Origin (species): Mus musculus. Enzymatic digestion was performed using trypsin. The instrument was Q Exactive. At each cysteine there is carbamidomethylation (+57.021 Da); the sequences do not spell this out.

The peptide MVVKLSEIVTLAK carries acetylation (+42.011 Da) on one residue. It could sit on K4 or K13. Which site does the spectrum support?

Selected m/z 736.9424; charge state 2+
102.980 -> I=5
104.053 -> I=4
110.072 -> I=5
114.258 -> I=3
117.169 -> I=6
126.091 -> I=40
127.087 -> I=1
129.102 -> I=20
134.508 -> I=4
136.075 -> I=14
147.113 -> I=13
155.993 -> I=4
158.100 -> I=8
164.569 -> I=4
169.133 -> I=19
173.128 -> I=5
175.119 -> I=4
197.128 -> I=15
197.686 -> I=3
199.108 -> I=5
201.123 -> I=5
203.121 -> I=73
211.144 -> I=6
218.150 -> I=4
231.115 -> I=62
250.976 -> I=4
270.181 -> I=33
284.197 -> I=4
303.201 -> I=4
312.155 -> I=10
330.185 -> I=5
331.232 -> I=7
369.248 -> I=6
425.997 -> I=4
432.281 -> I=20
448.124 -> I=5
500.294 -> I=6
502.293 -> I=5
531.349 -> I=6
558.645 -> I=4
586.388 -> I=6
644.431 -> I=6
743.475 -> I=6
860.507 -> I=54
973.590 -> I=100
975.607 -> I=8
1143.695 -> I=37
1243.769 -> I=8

When tested against y4 at 432.281, y8 at 860.507 and y9 at 973.590, the placement at K4 holds and the placement at K13 does not. The modification sits at K4, so the peptide is MVVK(+42.01)LSEIVTLAK.

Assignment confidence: almost certain
Annotated peaks: {"y9": 973.590, "a2": 203.121, "b2": 231.115, "y8": 860.507, "Imm-K(ac)-17": 126.091, "y10": 1143.695, "int VK(+42.01)": 270.181, "y4": 432.281, "y1-18": 129.102, "y1": 147.113, "y3": 331.232, "int VVK(+42.01)": 369.248, "y5": 531.349, "b4": 500.294, "y6": 644.431, "y2-17": 201.123, "b3": 330.185, "Imm-M": 104.053, "int K(+42.01)L": 284.197, "y2": 218.150}